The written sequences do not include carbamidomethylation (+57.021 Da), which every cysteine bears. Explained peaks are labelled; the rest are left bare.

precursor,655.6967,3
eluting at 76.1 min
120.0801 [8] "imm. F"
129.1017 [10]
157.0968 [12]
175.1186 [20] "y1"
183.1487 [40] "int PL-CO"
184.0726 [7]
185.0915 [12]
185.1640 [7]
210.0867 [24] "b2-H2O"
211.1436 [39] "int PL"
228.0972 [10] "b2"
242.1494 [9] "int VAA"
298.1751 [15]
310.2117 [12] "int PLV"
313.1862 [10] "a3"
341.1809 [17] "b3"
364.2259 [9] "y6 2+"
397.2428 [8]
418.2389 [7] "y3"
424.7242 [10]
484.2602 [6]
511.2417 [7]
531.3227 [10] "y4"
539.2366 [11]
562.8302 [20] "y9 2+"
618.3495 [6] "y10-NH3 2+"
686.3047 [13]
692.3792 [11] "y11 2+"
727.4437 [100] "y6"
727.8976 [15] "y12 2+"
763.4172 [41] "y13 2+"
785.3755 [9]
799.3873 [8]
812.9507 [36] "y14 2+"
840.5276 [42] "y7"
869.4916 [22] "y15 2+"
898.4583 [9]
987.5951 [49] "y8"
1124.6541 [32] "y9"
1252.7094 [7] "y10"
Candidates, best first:
- [Carbamyl]-SPLVAAMQHFLPVLKDR (0.99)
Modifications: carbamylation on the N-terminus
Formula: C89H145N25O23S
Error: +0.9 ppm
Intensity explained: 81%
Cleavages seen: 13 of 16
Protein's organism: Homo sapiens
Measured neutral mass: 1964.068 Da
Residues whose order the peaks leave open: S1-P2, P12-V13, K15-D16

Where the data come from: The sample was obtained from Homo sapiens. The sample: clinical group: histologically normal; time: fetal; material: testis; extract: basic reversed-phase peptide fractionation; method: basic reversed-phase fractionation, LTQ Orbitrap Elite; fraction: 04. Proteins were proteolysed with trypsin. Acquired with HCD fragmentation.